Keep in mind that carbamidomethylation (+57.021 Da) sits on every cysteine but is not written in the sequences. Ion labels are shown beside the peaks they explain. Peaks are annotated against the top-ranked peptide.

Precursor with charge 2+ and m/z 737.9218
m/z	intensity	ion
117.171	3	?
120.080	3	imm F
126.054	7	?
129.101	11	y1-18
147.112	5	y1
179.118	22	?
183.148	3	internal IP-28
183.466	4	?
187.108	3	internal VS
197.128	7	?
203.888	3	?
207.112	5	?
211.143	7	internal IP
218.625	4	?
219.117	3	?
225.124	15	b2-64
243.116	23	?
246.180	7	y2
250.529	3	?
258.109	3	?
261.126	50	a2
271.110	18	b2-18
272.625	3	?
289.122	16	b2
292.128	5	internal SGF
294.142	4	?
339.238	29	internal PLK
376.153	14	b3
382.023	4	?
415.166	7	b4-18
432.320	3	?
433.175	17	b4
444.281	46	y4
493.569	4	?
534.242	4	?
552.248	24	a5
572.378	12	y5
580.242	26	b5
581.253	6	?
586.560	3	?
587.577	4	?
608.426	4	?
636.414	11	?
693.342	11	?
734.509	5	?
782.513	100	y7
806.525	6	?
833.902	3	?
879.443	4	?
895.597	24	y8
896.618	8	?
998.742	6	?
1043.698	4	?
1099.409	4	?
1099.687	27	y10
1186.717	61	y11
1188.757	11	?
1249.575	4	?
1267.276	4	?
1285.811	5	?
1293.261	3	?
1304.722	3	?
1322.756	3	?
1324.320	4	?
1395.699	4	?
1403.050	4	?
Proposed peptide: [Acetyl]-M[Oxidation]VSGFIPLKPTVK 0.99
Molecular formula: C69H115N15O18S; Theoretical neutral mass: 1473.8265 Da; Backbone bonds with an ion: 9 of 12; Precursor neutral mass: 1473.829 Da

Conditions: The sample was prepared from Homo sapiens. The sample was digested using trypsin. Fragmentation technique: HCD.